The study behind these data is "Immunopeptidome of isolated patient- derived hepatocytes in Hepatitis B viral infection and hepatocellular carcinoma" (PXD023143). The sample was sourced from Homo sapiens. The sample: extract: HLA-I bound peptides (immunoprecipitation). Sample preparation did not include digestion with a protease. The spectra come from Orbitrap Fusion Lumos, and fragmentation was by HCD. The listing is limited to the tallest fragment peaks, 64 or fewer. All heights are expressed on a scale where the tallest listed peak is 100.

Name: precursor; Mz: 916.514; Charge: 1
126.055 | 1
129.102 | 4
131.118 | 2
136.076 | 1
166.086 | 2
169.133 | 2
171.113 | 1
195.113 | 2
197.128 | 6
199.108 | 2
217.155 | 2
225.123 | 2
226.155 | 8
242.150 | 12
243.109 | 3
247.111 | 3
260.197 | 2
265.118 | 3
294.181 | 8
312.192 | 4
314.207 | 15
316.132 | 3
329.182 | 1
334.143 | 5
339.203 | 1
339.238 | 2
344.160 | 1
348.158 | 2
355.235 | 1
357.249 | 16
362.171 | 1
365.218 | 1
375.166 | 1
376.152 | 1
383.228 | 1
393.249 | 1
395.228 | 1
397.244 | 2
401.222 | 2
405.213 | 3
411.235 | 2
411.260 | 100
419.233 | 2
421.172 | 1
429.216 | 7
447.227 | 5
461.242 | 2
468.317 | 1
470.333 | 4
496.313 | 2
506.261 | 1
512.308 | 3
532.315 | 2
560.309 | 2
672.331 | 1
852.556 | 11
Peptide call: LQYTPPVV
Certainty: 0.99
Modified residues: none; Bond coverage: 5 of 7; Precursor neutral mass: 915.507 Da
Peak annotations: 136.076 is Imm-Y | 169.133 is internal-PV-CO | 171.113 is internal-TP-CO | 195.113 is internal-PP | 197.128 is internal-PV | 199.108 is internal-TP | 217.155 is y2 | 242.150 is b2 | 265.118 is internal-YT | 294.181 is internal-PPV | 314.207 is y3 | 344.160 is internal-YTP-H2O | 362.171 is internal-YTP | 393.249 is y4-H2O | 395.228 is internal-TPPV | 405.213 is b3 | 411.260 is y4 | 506.261 is b4 | 512.308 is y5